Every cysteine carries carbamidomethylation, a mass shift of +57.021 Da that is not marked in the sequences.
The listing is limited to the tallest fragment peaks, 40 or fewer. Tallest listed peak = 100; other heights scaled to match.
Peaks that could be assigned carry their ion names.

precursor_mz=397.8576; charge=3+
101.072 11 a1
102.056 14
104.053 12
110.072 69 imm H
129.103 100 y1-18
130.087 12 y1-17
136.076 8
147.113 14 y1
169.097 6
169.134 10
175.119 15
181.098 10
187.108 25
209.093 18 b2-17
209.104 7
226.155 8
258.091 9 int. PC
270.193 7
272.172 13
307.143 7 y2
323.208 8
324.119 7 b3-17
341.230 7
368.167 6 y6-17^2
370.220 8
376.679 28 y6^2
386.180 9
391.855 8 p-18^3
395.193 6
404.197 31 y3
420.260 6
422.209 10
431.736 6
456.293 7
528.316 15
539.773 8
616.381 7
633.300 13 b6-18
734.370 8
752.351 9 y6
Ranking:
  QPDVPNHPCK 90%
Modified residues: only the fixed ones
Theoretical neutral mass: 1190.5502 Da
Intensity explained: 59%
Backbone bonds with an ion: 4 of 9
Source protein: Prolow-density lipoprotein receptor-related protein 1 (Lrp1, Q91ZX7)
Residues: 3287-3296
Observed mass: 1190.551 Da

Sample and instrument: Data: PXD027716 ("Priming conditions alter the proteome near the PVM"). The sample derives from Mus musculus. Methanol-fixed infected cells (2 h post-infection) stained for GBP2 and T. gondii; AutoSTOMP 2-photon photo-biotinylation of target regions; urea/SDS lysis, streptavidin bead enrichment, SDS elution, trypsin digestion; label-free LC-MS/MS on Q Exactive HF. Experimental condition: strain: T. gondii ME49 expressing GFP and luciferase; material: bone marrow-derived dendritic cells; treatment: Toxoplasma gondii infection; time: 2 h post-infection. Enzymatic digestion was performed using trypsin. Acquisition: HCD on Q Exactive HF.